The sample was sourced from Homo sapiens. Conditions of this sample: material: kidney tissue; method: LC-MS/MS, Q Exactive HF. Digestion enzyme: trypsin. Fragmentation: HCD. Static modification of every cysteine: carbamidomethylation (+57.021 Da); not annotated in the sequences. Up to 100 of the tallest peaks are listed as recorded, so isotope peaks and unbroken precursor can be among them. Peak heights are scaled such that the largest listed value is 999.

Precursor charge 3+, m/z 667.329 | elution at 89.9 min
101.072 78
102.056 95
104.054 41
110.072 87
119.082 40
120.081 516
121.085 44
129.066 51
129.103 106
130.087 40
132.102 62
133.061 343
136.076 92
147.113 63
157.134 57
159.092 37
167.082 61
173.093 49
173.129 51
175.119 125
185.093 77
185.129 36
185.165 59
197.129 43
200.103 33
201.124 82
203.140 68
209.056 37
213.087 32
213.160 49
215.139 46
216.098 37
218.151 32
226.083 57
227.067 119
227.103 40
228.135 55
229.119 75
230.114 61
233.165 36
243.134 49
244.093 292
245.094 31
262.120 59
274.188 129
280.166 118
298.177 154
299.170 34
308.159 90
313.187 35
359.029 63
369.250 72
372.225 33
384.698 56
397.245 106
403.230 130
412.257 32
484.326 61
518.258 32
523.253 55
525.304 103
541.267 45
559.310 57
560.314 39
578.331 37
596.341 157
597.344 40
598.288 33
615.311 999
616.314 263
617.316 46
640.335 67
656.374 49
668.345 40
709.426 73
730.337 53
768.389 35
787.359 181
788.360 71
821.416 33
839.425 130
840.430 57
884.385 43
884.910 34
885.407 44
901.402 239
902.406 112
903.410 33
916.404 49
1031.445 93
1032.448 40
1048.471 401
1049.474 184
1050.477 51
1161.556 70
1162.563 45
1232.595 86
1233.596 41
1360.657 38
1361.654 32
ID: DQPSLVQAIFNGDPDEVR - very strong
PTMs: none
Elemental formula: C86H134N24O31
Calculated monoisotopic mass: 1998.9647 Da
Share of listed intensity explained: 76%
Cleavages seen: 14 of 17
Protein: Serine/threonine-protein phosphatase 6 regulatory ankyrin repeat subunit A (ANKRD28, O15084)
Organism: Homo sapiens
Order not fixed by the main ion series: D1-Q2, P3-L5
Marked peaks: 101.072 imm. Q, 102.056 imm. E, 120.081 imm. F, 121.085 imm. F 13C, 157.134 int AI-CO, 167.082 int PS-H2O, 173.129 int SL-CO, 175.119 y1+, 185.093 int PS, 185.129 int AI, 185.165 int LV-CO, 200.103 int QA, 201.124 int SL, 213.087 int DP, 213.160 int LV, 216.098 a2+, 226.083 b2-H2O+, 227.067 b2-NH3+, 228.135 int VQ, 229.119 int EV, 244.093 b2+, 245.094 b2+ 13C, 262.120 int FN, 274.188 y2+, 280.166 int PSL-H2O, 298.177 int PSL, 299.170 int VQA, 308.159 y5++, 313.187 int QAI, 397.245 int PSLV, 403.230 y3+, 412.257 int LVQA, 518.258 y4+, 523.253 b5-H2O+, 525.304 int PSLVQ, 541.267 b5+, 596.341 int PSLVQA, 597.344 int PSLVQA 13C, 598.288 y5-NH3+, 615.311 y5+, 616.314 y5+ 13C, 617.316 y5+ 13C2, 640.335 b6+, 730.337 y6+, 768.389 b7+, 787.359 y7+, 788.360 y7+ 13C, 821.416 b8-H2O+, 839.425 b8+, 840.430 b8+ 13C, 901.402 y8+, 902.406 y8+ 13C, 903.410 y8+ 13C2, 1031.445 y9-NH3+, 1032.448 y9-NH3+ 13C, 1048.471 y9+, 1049.474 y9+ 13C, 1050.477 y9+ 13C2, 1161.556 y10+, 1162.563 y10+ 13C, 1232.595 y11+, 1233.596 y11+ 13C, 1360.657 y12+, 1361.654 y12+ 13C